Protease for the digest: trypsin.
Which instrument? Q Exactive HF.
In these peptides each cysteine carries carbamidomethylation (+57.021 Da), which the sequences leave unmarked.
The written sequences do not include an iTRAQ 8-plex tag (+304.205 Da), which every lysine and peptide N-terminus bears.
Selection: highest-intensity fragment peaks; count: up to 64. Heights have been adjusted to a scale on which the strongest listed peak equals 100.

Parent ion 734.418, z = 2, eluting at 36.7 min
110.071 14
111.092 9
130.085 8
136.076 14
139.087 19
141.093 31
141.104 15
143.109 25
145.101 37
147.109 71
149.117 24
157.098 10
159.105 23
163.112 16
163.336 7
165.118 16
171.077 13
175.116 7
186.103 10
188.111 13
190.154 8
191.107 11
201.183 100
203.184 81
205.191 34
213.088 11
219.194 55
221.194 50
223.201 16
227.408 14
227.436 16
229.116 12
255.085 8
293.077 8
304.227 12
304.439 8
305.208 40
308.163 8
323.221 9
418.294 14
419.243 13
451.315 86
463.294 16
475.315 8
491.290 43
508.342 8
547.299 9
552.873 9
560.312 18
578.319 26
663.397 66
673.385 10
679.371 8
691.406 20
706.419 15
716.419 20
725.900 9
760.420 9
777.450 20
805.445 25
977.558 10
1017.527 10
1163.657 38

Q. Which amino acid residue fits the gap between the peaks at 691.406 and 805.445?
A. The distance between the peaks is 114.039, which fits the residue mass of asparagine (N), 114.043.

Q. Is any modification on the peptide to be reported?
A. No modifications to list.

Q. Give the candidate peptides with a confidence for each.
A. WSLNPDK
Confidence in the match: high

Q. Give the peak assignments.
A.
451.315 → y1
463.294 → a1
491.290 → b1
560.312 → b2-H2O
578.319 → b2
663.397 → y3
673.385 → b3-H2O
691.406 → b3
725.900 → prec-NH3(2+)
760.420 → y4-NH3
777.450 → y4
805.445 → b4
977.558 → y6
1017.527 → b6

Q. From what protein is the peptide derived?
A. Alpha-L-fucosidase (FUCA1, A0A452DS14), residues 437 to 443 (not unique: other genes encoding it, 4).